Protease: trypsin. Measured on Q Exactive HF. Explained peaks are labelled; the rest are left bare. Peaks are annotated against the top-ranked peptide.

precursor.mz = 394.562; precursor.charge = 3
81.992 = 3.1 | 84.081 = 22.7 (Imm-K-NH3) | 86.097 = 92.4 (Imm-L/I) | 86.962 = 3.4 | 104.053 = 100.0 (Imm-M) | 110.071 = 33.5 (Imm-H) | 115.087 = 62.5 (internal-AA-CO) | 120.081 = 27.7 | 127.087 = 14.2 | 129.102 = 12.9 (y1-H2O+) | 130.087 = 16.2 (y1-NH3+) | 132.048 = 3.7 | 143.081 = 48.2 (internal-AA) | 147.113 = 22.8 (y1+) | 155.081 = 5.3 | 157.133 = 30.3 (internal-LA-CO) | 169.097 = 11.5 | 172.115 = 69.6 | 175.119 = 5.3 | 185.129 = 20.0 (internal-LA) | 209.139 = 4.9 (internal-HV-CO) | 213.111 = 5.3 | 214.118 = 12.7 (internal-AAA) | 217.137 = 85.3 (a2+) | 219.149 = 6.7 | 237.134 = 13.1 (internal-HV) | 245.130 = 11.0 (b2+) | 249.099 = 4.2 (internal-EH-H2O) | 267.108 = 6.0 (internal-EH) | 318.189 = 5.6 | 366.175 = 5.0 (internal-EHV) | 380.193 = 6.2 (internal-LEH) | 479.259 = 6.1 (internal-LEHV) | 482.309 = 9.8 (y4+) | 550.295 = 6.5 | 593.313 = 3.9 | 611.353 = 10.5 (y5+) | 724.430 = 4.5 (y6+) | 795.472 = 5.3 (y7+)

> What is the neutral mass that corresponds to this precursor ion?
Result 1180.664 Da; calc: (m/z − 1.00728) × 3.

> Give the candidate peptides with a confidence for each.
MLAAALEHVVK (prob. 99%)

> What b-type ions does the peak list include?
b2.

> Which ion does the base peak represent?
The ion observed at m/z 104.053 is Imm-M. It represents the immonium ion of methionine.